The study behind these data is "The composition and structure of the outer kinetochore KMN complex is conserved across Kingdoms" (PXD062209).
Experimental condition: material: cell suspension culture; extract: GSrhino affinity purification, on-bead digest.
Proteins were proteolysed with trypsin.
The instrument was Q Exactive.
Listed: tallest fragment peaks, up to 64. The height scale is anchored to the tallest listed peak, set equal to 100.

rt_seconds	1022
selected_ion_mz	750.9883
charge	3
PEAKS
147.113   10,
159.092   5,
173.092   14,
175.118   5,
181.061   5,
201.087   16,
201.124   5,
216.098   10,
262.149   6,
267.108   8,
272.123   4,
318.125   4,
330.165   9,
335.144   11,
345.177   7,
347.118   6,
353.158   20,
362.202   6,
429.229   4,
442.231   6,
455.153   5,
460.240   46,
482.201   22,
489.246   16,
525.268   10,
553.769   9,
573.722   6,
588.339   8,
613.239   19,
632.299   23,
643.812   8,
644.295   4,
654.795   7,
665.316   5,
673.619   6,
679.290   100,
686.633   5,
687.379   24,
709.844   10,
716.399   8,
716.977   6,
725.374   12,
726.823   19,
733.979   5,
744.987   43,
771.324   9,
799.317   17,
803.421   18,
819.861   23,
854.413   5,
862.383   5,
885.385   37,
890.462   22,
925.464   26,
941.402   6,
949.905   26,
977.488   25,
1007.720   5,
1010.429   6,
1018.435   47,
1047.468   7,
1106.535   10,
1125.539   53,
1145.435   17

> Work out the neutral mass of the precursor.
2249.943 Da = 3 × (m/z − 1.00728).

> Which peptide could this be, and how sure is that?
SQHEMWSGSDESSSQKPTDK
Reliability: 0.99

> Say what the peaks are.
| m/z | ion |
|---|---|
| 147.113 | y1 |
| 159.092 | immonium W |
| 173.092 | y3-H2O(2+) |
| 216.098 | b2 |
| 267.108 | int HE |
| 318.125 | int MW |
| 335.144 | b3-H2O |
| 345.177 | y3-H2O |
| 347.118 | int SGSD |
| 353.158 | b3 |
| 442.231 | y4-H2O |
| 460.240 | y4 |
| 482.201 | b4 |
| 489.246 | y9(2+) |
| 553.769 | y10(2+) |
| 588.339 | y5 |
| 613.239 | b5 |
| 654.795 | y12(2+) |
| 679.290 | y18(3+) |
| 716.399 | y6 |
| 726.823 | y14(2+) |
| 744.987 | prec-H2O(3+) |
| 771.324 | a6 |
| 799.317 | b6 |
| 803.421 | y7 |
| 819.861 | y15(2+) |
| 885.385 | y16(2+) |
| 890.462 | y8 |
| 941.402 | y17-NH3(2+) |
| 949.905 | y17(2+) |
| 977.488 | y9 |
| 1018.435 | y18(2+) |
| 1106.535 | y10 |
| 1145.435 | b10 |